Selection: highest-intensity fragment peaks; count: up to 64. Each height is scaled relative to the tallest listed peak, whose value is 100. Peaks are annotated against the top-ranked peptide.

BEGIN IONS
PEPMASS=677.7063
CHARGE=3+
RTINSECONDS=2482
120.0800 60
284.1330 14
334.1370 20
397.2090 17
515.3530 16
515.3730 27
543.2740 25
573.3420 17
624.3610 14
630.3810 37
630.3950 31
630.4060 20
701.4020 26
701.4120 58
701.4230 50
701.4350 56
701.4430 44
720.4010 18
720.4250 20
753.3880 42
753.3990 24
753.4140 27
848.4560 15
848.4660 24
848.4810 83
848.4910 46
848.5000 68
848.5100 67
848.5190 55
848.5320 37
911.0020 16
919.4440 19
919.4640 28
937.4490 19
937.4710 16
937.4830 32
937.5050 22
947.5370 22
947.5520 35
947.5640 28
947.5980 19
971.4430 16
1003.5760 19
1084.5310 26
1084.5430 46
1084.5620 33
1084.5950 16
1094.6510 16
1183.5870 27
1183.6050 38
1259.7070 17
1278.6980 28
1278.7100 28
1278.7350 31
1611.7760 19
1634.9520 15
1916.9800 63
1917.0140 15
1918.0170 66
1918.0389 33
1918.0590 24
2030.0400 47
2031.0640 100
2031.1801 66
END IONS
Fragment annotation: y4 515.3730; y5 630.3950; y6 701.4350; y7 848.5000; y8 947.5640; y9 1094.6510; y11 1278.7100; y14 1634.9520; y15(2+) 911.0020; y16 1918.0170; b3 397.2090; b5 624.3610; b6 753.3880; b8 937.4830; b9 1084.5430; b10 1183.6050; b8-18 919.4640; FAD internal 334.1370; imm(F) 120.0800
Peptide: IPWLNEPSFVFADVIRK [confident, 99%]
Modifications: none | Error: -0.9 ppm | Explained intensity: 31% | Neutral mass: 2030.097 Da | Order not shown by the fragments: L4-N5, P7-S8, V14-K17

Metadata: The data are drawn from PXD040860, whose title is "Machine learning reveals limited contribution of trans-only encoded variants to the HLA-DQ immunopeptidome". Origin (species): Homo sapiens. Recorded for this sample: run type: fraction series; strain: IHW09013; material: HLA-homozygous B lymphoblastoid cells; medium: RPMI with 15% fetal bovine serum and sodium pyruvate; extract: HLA-DQ-bound peptides (SPVL3 antibody affinity eluate); fraction: RP-HPLC fraction 27. These peptides were analyzed without prior protease digestion. The spectra were recorded on TripleTOF 5600.